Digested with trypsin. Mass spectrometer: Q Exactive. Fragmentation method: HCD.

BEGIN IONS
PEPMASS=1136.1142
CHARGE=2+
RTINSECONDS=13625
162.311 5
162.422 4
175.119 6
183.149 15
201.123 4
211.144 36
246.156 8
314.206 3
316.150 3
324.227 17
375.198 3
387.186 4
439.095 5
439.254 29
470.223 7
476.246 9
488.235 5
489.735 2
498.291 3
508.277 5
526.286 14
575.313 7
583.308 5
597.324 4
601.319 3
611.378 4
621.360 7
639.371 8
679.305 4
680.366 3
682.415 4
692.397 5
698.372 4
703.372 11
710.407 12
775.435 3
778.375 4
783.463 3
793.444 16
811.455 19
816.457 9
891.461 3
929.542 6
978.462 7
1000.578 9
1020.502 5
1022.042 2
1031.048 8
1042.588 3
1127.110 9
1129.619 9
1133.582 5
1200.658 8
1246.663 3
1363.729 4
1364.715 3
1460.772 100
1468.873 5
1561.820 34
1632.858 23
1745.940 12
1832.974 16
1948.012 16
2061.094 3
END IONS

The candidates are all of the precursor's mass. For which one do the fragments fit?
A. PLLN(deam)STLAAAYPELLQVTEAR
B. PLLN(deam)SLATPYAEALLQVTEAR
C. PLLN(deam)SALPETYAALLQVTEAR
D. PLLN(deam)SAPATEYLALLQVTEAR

B, PLLN(deam)SLATPYAEALLQVTEAR.

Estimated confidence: 0.99
Fragment matches: y1 at 175.119, a2 at 183.149, int SL at 201.123, b2 at 211.144, y2 at 246.156, int LN(deam)S at 316.150, b3 at 324.227, y3 at 375.198, int N(deam)SLA at 387.186, b4 at 439.254, y4 at 476.246, a5 at 498.291, b5-H2O at 508.277, b5 at 526.286, y5 at 575.313, a6 at 611.378, b6-H2O at 621.360, b6 at 639.371, a7 at 682.415, b7-H2O at 692.397, y6 at 703.372, b7 at 710.407, a8 at 783.463, b8-H2O at 793.444, b8 at 811.455, y7 at 816.457, y8 at 929.542, y9 at 1000.578, y19-H2O++ at 1022.042, y19++ at 1031.048, precursor-H2O++ at 1127.110, y10 at 1129.619, y11 at 1200.658, y12 at 1363.729, y13 at 1460.772, y14 at 1561.820, y15 at 1632.858, y16 at 1745.940, y17 at 1832.974, y18 at 1948.012, y19 at 2061.094